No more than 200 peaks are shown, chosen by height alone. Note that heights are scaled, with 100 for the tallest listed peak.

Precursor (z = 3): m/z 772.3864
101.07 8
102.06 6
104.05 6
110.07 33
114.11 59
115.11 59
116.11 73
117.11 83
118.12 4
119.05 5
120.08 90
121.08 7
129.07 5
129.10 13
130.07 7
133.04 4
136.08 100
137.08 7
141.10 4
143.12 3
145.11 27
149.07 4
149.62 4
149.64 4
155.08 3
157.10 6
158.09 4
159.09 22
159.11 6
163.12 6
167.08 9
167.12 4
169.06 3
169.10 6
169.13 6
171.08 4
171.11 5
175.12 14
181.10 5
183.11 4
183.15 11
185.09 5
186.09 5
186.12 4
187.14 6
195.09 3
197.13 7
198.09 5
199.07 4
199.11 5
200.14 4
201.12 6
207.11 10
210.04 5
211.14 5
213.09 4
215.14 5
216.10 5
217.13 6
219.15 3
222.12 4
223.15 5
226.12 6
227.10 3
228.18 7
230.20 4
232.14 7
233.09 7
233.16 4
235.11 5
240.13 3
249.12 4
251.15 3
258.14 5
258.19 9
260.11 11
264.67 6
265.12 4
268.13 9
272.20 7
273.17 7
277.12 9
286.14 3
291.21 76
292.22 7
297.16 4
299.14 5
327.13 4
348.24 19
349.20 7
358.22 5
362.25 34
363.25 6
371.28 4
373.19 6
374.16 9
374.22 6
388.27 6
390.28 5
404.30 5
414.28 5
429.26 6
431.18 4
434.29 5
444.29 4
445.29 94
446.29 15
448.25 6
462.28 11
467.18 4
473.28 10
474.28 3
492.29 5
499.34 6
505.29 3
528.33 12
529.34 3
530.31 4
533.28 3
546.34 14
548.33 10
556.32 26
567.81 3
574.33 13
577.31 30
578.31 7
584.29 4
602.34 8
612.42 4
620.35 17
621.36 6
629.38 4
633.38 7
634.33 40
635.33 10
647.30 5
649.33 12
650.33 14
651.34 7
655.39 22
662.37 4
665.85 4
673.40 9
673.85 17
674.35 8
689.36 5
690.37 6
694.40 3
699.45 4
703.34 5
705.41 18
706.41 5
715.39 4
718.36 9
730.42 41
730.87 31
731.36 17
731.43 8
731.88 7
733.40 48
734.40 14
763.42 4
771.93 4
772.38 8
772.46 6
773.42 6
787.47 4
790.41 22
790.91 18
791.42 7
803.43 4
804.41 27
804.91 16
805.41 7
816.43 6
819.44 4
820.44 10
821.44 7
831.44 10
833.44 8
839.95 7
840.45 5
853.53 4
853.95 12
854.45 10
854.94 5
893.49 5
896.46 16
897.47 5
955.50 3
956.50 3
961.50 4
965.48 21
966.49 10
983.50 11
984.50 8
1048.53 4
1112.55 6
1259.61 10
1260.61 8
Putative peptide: [+144.1021]-GFLDGVYSFEYYPSTPGK[+144.1021] [confident]
Mods: an iTRAQ 4-plex tag on the N-terminus and an iTRAQ 4-plex tag on K18
Elemental formula: C105[13C]6H155N21[15N]2O31
Calculated mass: 2314.1401 Da
Matched intensity: 54%
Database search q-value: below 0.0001
What each peak is: 291.21 y1, 348.24 y2, 445.29 y3, 223.15 y3²⁺, 546.34 y4, 633.38 y5, 730.42 y6, 893.49 y7, 349.20 b2, 462.28 b3, 577.31 b4, 634.33 b5, 733.40 b6, 896.46 b7, 983.50 b8, 1259.61 b10, 528.33 y4-H2O, 264.67 y4-H2O²⁺, 715.39 b6-H2O, 965.48 b8-H2O, 1112.55 b9-H2O, 434.29 a3, 705.41 a6, 955.50 a8, 129.10 internal GV-CO, 155.08 internal PG, 157.10 internal GV, 167.08 internal PS-H2O, 171.11 internal TP-CO, 181.10 internal TP-H2O, 185.09 internal PS, 199.11 internal TP, 207.11 internal SF-CO, 235.11 internal SF, 249.12 internal FE-CO, 277.12 internal FE, 286.14 internal LDG, 102.06 imm E, 120.08 imm F, 136.08 imm Y, 145.11 cleaved tag, 114.11 tag reporter, 115.11 tag reporter, 116.11 tag reporter, 117.11 tag reporter, 118.12 tag reporter iso1, 121.08 imm F iso1, 137.08 imm Y iso1, 292.22 y1 iso1, 446.29 y3 iso1, 578.31 b4 iso1, 635.33 b5 iso1, 706.41 a6 iso1, 731.43 y6 iso1, 734.40 b6 iso1, 897.47 b7 iso1, 956.50 a8 iso1, 966.49 b8-H2O iso1, 984.50 b8 iso1, 1260.61 b10 iso1

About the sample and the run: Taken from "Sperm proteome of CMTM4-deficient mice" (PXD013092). Source species: Mus musculus. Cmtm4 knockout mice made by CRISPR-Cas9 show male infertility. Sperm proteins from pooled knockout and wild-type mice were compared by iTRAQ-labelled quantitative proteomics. Sample conditions: material: sperm; itraq mix: Cmtm4 knockout and wild type. Protease used: trypsin. Mass spectrometer: Q Exactive.